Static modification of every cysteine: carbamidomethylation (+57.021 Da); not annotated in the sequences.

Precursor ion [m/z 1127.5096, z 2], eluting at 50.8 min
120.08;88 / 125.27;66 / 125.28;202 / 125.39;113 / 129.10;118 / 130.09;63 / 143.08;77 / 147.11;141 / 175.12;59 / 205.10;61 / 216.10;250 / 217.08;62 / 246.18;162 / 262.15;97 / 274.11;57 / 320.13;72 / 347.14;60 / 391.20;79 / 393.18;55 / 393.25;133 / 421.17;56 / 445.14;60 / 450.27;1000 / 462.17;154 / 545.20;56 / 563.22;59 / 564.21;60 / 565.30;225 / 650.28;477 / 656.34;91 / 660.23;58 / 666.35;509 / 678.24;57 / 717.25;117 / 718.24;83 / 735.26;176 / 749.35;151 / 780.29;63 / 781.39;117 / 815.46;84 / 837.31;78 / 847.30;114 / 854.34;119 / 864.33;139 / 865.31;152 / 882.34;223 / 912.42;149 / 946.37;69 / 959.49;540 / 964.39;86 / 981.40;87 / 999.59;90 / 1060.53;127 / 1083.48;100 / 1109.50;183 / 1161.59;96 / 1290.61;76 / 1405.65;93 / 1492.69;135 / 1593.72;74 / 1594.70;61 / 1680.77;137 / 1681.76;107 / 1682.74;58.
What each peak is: y1 at 175.12, y2 at 262.15, y3 at 391.20, y6 at 650.28, y7 at 749.35, y9 at 959.49, y10 at 1060.53, y11 at 1161.59, y12 at 1290.61, y13 at 1405.65, y14 at 1492.69, y15 at 1593.72, y16 at 1680.77, b2 at 143.08, b10 at 964.39, y21-NH3++ at 1083.48, b10-H2O at 946.37, internal-ASD at 274.11
Ranked matches:
#1 AASDTQSTSDETTPLVGSDESR | 99%
Modified residues: none
Backbone bonds with an ion: 14 of 21
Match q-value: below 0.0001
Species: Candida albicans
Measured neutral mass: 2253.005 Da

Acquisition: Organism: Candida albicans. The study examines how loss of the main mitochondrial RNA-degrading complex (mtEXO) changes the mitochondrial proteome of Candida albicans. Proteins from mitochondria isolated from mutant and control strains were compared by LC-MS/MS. Sample details: material: isolated mitochondria; extract: FASP trypsin digest. Proteins were proteolysed with trypsin. Spectra were recorded on LTQ Orbitrap Elite using HCD fragmentation.